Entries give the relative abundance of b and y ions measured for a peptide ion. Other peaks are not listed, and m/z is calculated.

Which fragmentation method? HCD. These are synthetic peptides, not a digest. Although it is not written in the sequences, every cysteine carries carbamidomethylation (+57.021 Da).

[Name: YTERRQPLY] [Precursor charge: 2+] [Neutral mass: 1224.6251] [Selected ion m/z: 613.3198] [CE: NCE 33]
│ m/z │ Abundance │ label │
│ 182.081 │ 7 │ y1 │
│ 265.118 │ 6 │ b2 │
│ 295.165 │ 4 │ y2 │
│ 353.685 │ 17 │ b5(2+) │
│ 392.218 │ 9 │ y3 │
│ 416.743 │ 43 │ y6(2+) │
│ 417.714 │ 15 │ b6(2+) │
│ 466.241 │ 3 │ b7(2+) │
│ 481.264 │ 3 │ y7(2+) │
│ 520.277 │ 1 │ y4 │
│ 522.783 │ 11 │ b8(2+) │
│ 531.788 │ 100 │ y8(2+) │
│ 550.262 │ 2 │ b4 │
│ 676.378 │ 5 │ y5 │
│ 706.363 │ 5 │ b5 │

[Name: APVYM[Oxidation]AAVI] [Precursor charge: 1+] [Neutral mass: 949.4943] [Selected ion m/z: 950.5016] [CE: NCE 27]
│ m/z │ Abundance │ label │
│ 169.097 │ 3 │ b2 │
│ 268.166 │ 10 │ b3 │
│ 431.229 │ 17 │ b4 │
│ 520.280 │ 4 │ y5 │
│ 578.264 │ 60 │ b5 │
│ 649.301 │ 76 │ b6 │
│ 683.343 │ 5 │ y6 │
│ 720.339 │ 100 │ b7 │
│ 819.407 │ 89 │ b8 │
│ 879.464 │ 3 │ y8 │

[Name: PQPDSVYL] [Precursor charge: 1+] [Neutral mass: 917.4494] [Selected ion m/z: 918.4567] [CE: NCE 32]
│ m/z │ Abundance │ label │
│ 226.119 │ 100 │ b2 │
│ 295.165 │ 16 │ y2 │
│ 438.198 │ 19 │ b4 │
│ 481.266 │ 2 │ y4 │
│ 525.230 │ 16 │ b5 │
│ 596.293 │ 16 │ y5 │
│ 624.299 │ 15 │ b6 │
│ 693.345 │ 61 │ y6 │
│ 787.362 │ 8 │ b7 │
│ 821.404 │ 2 │ y7 │

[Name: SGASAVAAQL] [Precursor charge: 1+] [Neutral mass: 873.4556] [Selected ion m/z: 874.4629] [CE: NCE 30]
│ m/z │ Abundance │ label │
│ 216.098 │ 9 │ b3 │
│ 260.160 │ 26 │ y2 │
│ 303.130 │ 13 │ b4 │
│ 331.198 │ 15 │ y3 │
│ 374.167 │ 100 │ b5 │
│ 402.235 │ 7 │ y4 │
│ 473.235 │ 87 │ b6 │
│ 501.303 │ 11 │ y5 │
│ 544.273 │ 62 │ b7 │
│ 615.310 │ 47 │ b8 │
│ 743.368 │ 13 │ b9 │